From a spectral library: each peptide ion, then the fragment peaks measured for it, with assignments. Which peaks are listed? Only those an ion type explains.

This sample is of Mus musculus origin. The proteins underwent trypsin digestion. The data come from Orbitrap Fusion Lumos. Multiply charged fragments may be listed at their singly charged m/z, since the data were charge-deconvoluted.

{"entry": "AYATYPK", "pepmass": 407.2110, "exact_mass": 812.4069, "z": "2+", "MZ": [129.102,130.087,136.076,147.113,155.081,173.092,207.113,226.155,235.108,244.166,318.146,336.158,508.279,561.304,579.313,742.379], "i": [14,6,100,20,2,1,54,13,10,78,8,2,5,3,18,3], "label": ["y1-18","y1-17","imm Y","y1","internal AT-18","internal AT","a2","y2-18","b2","y2","internal YAT-18","internal YAT","y4","y5-18","y5","y6"]}
Estimated probability: 95%

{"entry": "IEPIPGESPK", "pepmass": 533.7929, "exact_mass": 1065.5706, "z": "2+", "MZ": [102.055,129.102,147.113,215.140,243.135,244.167,284.125,331.199,340.189,371.158,517.266,596.307,614.317,727.398,824.453], "i": [2,3,4,20,11,4,2,4,2,7,3,4,100,4,33], "label": ["imm E","y1-18","y1","a2","b2","y2","internal PGE","y3","b3","internal PGES","y5","y6-18","y6","y7","y8"]}
Estimated probability: 99%

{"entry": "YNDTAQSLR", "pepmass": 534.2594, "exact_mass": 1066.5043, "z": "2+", "MZ": [136.076,158.092,175.119,217.082,230.078,250.119,261.088,271.177,278.114,288.203,358.208,375.236,376.115,393.141,477.163,486.268,503.295,557.304,574.332,657.366,675.380,772.398,790.406,886.440,887.424,904.448], "i": [100,3,18,3,4,5,11,2,15,4,3,19,5,6,3,5,24,3,45,2,50,6,79,4,11,48], "label": ["imm Y","y1-17","y1","internal DT","internal ND","a2","b2-17","y2-17","b2","y2","y3-17","y3","b3-17","b3","b4-17","y4-17","y4","y5-17","y5","y6-18","y6","y7-18","y7","y8-18","y8-17","y8"]}
Estimated probability: 99%